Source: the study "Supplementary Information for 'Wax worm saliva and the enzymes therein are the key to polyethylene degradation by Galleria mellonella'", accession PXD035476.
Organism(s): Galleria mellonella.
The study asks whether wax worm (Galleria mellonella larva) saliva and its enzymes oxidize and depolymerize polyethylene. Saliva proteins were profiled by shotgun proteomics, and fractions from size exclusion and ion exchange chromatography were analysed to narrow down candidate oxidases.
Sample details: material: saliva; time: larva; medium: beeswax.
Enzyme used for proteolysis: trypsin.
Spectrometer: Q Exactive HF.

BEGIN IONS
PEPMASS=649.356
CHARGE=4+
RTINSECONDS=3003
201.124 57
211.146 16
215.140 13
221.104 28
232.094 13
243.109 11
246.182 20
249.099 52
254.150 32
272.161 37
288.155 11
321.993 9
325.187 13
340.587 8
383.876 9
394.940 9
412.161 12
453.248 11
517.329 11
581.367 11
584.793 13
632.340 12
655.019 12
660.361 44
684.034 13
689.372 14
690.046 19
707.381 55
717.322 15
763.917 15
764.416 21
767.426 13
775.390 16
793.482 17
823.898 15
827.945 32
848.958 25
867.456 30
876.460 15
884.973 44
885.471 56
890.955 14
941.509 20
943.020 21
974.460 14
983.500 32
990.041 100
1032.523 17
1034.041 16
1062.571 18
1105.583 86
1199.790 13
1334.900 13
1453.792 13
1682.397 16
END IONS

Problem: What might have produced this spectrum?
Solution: AISISGSPINQLPDRHDLYSLAVK
Confidence in the match: secure, 99%

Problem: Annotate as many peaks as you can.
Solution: int IS = 201.124; int PI = 211.146; int SGS = 232.094; int NQ = 243.109; y_2 = 246.182; b_3-H2O = 254.150; b_3 = 272.161; int SIS = 288.155; int PIN = 325.187; int PINQ = 453.248; y_5 = 517.329; y_17^3 = 660.361; y_18^3 = 689.372; y_12^2 = 707.381; y_13^2 = 763.917; y_13^2 iso1 = 764.416; y_7 = 793.482; y_14^2 = 827.945; y_15-NH3^2 = 876.460; y_15^2 = 884.973; y_15^2 iso1 = 885.471; y_16^2 = 941.509; y_17^2 = 990.041; y_20^2 = 1105.583

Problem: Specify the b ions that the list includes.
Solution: b3.

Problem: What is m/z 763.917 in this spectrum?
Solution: It is y_13^2 at m/z 763.917: the last 13 residues (LPDRHDLYSLAVK), charge 2+.

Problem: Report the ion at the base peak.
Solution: For m/z 990.041, the assignment is y_17^2: the last 17 residues (PINQLPDRHDLYSLAVK), charge 2+.